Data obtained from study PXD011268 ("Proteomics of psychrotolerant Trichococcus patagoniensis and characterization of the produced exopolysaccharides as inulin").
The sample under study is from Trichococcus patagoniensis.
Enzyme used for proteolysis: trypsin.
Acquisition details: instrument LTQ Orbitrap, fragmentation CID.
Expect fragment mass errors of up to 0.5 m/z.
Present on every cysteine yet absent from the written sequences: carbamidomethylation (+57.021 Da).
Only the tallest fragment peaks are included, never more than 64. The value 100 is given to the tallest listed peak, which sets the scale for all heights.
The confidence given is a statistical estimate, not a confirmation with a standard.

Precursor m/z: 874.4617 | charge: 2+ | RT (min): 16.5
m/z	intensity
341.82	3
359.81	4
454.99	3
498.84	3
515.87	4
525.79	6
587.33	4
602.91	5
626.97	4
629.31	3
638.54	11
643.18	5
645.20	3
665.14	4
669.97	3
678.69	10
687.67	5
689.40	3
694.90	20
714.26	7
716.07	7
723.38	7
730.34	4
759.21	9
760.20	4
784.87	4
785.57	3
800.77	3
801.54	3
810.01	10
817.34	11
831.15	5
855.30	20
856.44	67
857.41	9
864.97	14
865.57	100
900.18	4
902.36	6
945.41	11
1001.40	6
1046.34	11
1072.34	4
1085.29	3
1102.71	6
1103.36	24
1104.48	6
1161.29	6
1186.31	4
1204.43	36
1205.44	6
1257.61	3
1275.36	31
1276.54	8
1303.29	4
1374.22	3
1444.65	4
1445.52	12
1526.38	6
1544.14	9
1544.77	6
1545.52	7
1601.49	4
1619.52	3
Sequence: ETEIATGTKTEAAAAVGK 99%
Monoisotopic mass: 1746.9000 Da | Error: +5.1 ppm | Cleavages seen: 14 of 17 | Protein match: Large ribosomal subunit protein uL18 (rplR, A0A2T5IP88) | Measured neutral mass: 1746.909 Da | Residues whose order the peaks leave open: G17-K18
What each peak is: b3-H2O 341.82, b3 359.81, b4-H2O 454.99, y7 587.33, b6-H2O 626.97, y14 2+ 638.54, b6 645.20, b14-H2O 2+ 678.69, y15 2+ 694.90, y8 716.07, y16 2+ 759.21, y17 2+ 810.01, y9 817.34, precursor-H2O 2+ 865.57, y10 945.41, y11 1046.34, y12-H2O 1085.29, y12 1103.36, y12 isotope 1104.48, b11 1161.29, y13-H2O 1186.31, y13 1204.43, y13 isotope 1205.44, y14-H2O 1257.61, y14 1275.36, y14 isotope 1276.54, b13 1303.29, b15 1445.52, b16 1544.77